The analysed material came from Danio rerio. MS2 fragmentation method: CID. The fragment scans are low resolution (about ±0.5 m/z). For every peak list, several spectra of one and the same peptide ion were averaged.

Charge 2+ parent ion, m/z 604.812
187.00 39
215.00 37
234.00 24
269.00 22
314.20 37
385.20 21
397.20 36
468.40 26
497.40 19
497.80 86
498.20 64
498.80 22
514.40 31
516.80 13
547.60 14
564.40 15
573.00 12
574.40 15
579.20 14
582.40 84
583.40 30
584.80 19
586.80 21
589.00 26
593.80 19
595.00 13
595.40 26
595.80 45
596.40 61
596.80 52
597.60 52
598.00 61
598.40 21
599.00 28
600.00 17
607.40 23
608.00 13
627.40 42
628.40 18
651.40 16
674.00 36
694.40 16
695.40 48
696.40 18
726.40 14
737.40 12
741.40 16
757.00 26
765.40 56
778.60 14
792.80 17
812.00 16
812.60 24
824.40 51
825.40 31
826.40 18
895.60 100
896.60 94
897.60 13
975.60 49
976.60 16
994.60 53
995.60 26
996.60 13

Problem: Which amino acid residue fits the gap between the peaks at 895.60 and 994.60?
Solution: Spacing 99.00 -> valine (V), residue mass 99.07.

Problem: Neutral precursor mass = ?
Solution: 1207.609 Da, from (m/z − 1.00728) × 2.

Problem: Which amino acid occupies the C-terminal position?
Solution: Lysine (K).

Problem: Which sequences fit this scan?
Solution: DVVAEINAYSK
Match probability: 99%
Alternative assignments: none close

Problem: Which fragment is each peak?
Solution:
187.00,a2
215.00,b2
234.00,y2
314.20,b3
385.20,b4
397.20,y3
468.40,y4
497.80,y9(2+)
514.40,b5
547.60,y10(2+)
564.40,y5-H2O
582.40,y5
583.40,y5 M+1
595.80,prec-H2O(2+)
627.40,b6
628.40,b6 M+1
695.40,y6
696.40,y6 M+1
741.40,b7
812.60,b8
824.40,y7
825.40,y7 M+1
895.60,y8
975.60,b9
976.60,b9 M+1
994.60,y9
995.60,y9 M+1